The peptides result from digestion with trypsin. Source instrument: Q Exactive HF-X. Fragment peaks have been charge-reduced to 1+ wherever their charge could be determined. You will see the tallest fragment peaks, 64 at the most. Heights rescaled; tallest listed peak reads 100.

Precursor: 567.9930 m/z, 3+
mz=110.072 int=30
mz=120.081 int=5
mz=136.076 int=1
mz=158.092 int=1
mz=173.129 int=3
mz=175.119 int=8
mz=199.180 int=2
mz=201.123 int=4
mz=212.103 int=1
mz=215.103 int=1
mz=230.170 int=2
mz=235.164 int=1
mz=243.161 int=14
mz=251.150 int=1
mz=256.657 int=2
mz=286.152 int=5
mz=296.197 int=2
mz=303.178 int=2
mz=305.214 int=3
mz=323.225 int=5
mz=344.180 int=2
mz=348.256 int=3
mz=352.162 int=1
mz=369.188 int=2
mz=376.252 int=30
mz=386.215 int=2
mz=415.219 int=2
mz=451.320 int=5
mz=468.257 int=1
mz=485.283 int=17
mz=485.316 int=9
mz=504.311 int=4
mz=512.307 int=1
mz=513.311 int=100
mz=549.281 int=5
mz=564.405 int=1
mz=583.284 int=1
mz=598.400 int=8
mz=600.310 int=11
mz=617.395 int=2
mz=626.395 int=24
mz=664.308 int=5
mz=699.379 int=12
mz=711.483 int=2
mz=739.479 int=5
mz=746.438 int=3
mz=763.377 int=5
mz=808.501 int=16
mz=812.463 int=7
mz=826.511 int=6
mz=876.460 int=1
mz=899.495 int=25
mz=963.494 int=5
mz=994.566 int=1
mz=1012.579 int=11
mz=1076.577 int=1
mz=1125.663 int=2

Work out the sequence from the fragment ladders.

Precursor at m/z 567.9930 and 3+, hence neutral mass 1700.957 Da.

Here is the y series, read from the C-terminus and starting from water plus a proton (19.018):
y1 175.119: +156.101 = R
y2 303.178: +128.059 = Q
y4 549.281: +246.103 = a gap that may be M(+15.99) + V (this step gives no order)
y5 664.308: +115.027 = D
y6 763.377: +99.069 = V
y7 876.460: +113.083 = L/I
y8 963.494: +87.034 = S
y9 1076.577: +113.083 = L/I
From the last y ion up to MH+: 625.39 = residues left unassigned

In the b series, reading runs from the N-terminus and begins at a proton (1.007):
b1 376.252: +375.245 = A with the terminal +304.21
b2 513.311: +137.059 = H
b3 626.395: +113.084 = L/I
b4 739.479: +113.084 = L/I
b5 826.511: +87.032 = S

Reading, N- to C-terminus: [TMTpro]-AHLLSLVD(246.103 Da)QR (unresolved stretches are given as masses). Each L may be isoleucine.

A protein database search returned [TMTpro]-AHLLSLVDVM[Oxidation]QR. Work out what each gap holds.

246.103: VM[Oxidation], 246.104 by calculation
The peptide's calculated mass is 1700.957 Da.

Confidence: very high, 99%
Matched peaks: 110.072 [H immonium]; 158.092 [y1-NH3]; 173.129 [int LS-CO]; 175.119 [y1]; 201.123 [int LS]; 215.103 [int VD]; 251.150 [int HL]; 286.152 [y2-NH3]; 303.178 [y2]; 305.214 [intact tag]; 348.256 [a1]; 376.252 [b1]; 386.215 [y3-CH4SO]; 415.219 [int SLVD]; 485.283 [y4-CH4SO]; 485.316 [a2]; 513.311 [b2]; 549.281 [y4]; 598.400 [a3]; 600.310 [y5-CH4SO]; 626.395 [b3]; 664.308 [y5]; 699.379 [y6-CH4SO]; 711.483 [a4]; 739.479 [b4]; 763.377 [y6]; 808.501 [b5-H2O]; 812.463 [y7-CH4SO]; 826.511 [b5]; 876.460 [y7]; 899.495 [y8-CH4SO]; 963.494 [y8]; 1012.579 [y9-CH4SO]; 1076.577 [y9]; 1125.663 [y10-CH4SO]